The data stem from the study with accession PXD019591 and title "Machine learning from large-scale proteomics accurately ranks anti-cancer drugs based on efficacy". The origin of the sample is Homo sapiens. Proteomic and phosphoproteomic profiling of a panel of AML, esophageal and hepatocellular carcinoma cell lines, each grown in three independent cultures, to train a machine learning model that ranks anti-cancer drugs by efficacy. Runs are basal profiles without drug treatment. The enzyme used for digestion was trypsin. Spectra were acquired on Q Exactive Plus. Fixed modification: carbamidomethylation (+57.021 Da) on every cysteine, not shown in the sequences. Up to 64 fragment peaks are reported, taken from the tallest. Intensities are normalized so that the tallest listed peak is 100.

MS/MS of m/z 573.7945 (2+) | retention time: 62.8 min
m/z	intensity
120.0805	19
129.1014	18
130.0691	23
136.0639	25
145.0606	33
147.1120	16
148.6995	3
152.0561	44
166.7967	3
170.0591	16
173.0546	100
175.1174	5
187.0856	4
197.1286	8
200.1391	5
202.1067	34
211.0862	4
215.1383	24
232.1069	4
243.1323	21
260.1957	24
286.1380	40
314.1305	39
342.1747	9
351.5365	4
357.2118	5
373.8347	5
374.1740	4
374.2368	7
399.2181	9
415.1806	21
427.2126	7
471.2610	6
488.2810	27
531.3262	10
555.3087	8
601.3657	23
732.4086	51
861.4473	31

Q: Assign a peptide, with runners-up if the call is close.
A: (carb)-EIEMLNNLK, fairly high

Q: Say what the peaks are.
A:
mz,ion
129.1014,y1-H2O
145.0606,a1
147.1120,y1
173.0546,b1
215.1383,internal IE-CO
243.1323,internal IE
260.1957,y2
286.1380,b2
342.1747,internal LNN
357.2118,y3-NH3
374.1740,internal IEM
374.2368,y3
415.1806,b3
488.2810,y4
601.3657,y5
732.4086,y6
861.4473,y7